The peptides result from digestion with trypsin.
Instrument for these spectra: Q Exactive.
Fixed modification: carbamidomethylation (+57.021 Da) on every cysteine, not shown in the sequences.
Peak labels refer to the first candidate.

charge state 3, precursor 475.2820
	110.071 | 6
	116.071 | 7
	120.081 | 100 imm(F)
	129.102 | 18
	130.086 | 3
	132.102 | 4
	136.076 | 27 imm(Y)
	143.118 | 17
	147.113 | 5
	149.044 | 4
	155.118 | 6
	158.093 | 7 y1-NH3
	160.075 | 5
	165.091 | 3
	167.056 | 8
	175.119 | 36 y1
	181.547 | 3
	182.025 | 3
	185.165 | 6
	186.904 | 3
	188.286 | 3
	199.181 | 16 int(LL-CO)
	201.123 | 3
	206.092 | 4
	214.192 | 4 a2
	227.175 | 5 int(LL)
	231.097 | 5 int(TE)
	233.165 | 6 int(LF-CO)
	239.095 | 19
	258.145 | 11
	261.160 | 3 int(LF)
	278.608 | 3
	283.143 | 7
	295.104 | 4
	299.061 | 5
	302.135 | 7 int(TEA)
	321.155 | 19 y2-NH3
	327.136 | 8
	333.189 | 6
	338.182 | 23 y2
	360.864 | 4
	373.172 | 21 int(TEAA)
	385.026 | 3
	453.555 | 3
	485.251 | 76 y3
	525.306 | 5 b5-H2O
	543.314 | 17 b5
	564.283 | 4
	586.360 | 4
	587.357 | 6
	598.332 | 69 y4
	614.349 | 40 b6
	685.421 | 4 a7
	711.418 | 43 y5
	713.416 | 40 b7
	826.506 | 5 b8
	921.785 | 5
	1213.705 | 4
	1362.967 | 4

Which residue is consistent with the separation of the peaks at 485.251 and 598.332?
Observed 113.081, residue mass 113.084, matched to leucine or isoleucine (L/I).

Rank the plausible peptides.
{"KITEAAVLLFYR": "99%"}

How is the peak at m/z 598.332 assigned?
The annotation at m/z 598.332 is y4, which stands for the last 4 residues (LFYR), charge 1+.

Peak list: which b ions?
b5, b6, b7 and b8.

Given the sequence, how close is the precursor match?
The m/z should be 475.2818 in theory, so the error is +0.5 ppm.

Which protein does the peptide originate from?
Intelectin-1a (Itln1, O88310), residues 302 to 313.